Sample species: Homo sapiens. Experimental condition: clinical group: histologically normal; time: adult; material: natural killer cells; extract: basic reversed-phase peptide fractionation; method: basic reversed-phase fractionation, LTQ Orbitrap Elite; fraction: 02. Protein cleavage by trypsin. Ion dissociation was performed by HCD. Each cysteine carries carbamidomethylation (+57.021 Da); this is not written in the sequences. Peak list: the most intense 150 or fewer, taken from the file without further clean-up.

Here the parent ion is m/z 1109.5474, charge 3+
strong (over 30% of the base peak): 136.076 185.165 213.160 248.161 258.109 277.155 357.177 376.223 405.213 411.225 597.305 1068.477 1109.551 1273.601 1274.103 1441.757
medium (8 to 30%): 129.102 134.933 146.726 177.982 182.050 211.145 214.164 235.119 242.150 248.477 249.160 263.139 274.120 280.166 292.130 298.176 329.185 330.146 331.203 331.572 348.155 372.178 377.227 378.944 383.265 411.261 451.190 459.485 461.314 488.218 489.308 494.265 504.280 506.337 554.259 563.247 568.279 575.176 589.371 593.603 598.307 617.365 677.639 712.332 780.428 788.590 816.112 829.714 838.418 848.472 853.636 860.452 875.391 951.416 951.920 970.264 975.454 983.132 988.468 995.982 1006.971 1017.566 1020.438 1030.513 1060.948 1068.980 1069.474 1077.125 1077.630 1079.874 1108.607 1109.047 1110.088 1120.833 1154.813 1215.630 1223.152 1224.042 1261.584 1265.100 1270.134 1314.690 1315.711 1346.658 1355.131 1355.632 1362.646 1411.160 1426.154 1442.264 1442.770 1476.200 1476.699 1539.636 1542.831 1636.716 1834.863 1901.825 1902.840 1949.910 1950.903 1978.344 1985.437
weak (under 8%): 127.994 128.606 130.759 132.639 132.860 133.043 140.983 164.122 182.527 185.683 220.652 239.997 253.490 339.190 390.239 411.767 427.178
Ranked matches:
1) IVYLQYPSLIPHHQCSQLCLYDWYTK via the M+1 peak, 0.90
Molecular formula: C155H225N37O41S2 | Calculated monoisotopic mass: 3324.6100 Da | Protein's organism: Homo sapiens
Ion assignments: 129.102 y1-H2O, 133.043 Imm-C(cam), 136.076 Imm-Y, 185.165 a2, 211.145 internal-IP, 213.160 b2, 214.164 b2 isotope, 235.119 internal-PH, 242.150 internal-LQ, 248.161 y2, 249.160 internal-YL-CO, 263.139 internal-VY, 274.120 internal-LC, 277.155 internal-YL, 280.166 internal-PSL-H2O, 292.130 internal-QY, 298.176 internal-PSL, 329.185 internal-SQL, 348.155 y5-NH3++, 372.178 internal-PHH, 376.223 b3, 377.227 b3 isotope, 405.213 internal-YLQ, 411.225 y3, 411.261 internal-PSLI, 461.314 a4, 489.308 b4, 504.280 internal-VYLQ, 568.279 internal-YLQY, 589.371 a5, 597.305 y4, 598.307 y4 isotope, 617.365 b5, 712.332 y5, 780.428 b6, 860.452 b7-NH3, 875.391 y6, 951.416 y14++, 951.920 y14++ isotope, 988.468 y7, 1068.477 y16++, 1068.980 y16++ isotope, 1069.474 y16++ 2nd isotope, 1261.584 y9, 1265.100 y20-NH3++, 1273.601 y20++, 1274.103 y20++ isotope, 1355.131 y21++, 1355.632 y21++ isotope, 1636.716 y12, 1901.825 y14, 1902.840 y14 isotope